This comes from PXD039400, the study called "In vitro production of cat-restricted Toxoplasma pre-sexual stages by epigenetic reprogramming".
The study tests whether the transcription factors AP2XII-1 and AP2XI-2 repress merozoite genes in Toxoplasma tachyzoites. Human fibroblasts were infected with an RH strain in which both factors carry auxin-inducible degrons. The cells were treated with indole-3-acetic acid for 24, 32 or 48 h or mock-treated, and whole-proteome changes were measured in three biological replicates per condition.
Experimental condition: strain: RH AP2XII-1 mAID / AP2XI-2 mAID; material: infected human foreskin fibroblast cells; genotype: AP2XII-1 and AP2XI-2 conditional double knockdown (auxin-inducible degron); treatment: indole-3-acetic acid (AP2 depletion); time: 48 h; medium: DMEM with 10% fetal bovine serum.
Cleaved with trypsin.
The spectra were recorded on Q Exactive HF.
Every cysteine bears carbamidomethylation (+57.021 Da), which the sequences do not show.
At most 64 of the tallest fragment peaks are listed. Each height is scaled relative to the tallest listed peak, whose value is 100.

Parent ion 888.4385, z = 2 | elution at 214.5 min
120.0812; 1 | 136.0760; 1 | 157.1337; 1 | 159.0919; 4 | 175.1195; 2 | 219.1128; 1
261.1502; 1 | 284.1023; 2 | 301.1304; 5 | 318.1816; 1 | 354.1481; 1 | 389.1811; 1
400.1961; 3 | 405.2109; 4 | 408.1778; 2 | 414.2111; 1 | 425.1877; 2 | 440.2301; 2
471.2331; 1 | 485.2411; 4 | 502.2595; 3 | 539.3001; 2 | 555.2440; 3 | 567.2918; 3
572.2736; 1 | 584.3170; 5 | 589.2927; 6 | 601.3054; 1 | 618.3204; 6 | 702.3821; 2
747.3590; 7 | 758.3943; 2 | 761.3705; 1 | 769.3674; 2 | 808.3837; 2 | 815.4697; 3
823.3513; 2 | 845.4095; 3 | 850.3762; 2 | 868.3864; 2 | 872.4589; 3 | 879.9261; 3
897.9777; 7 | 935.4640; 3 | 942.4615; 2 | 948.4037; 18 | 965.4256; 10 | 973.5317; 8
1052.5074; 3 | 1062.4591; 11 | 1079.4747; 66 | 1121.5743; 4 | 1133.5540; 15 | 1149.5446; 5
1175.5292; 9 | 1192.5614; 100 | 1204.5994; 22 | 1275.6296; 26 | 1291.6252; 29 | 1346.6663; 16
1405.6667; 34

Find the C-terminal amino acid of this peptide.
Arginine [R].

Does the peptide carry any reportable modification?
Yes. To report: dioxidation on W8.

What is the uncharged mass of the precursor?
1774.862 Da, the result of (m/z minus 1.00728) times 2.

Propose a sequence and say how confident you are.
1. AIWNVINW[Dioxidation]ENVTER (0.90)

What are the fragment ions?
1192.56 y9, 1079.47 y8, 1405.67 y11, 1291.63 y10, 948.40 y7-17, 1062.46 y8-17, 965.43 y7, 1175.53 y9-17, 747.36 y6, 618.32 y5, 301.13 int WN, 584.32 b5, 485.24 b4, 159.09 imm. W, 405.21 y3, 567.29 b5-17, 400.20 int WNV, 879.93 prec-17^2+, 175.12 y1, 601.31 y5-17, 414.21 int IWN, 157.13 a2

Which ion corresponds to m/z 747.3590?
The peak at m/z 747.3590 belongs to y6, i.e. the last 6 residues (ENVTER), charge 1+.

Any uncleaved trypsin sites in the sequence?
None were missed.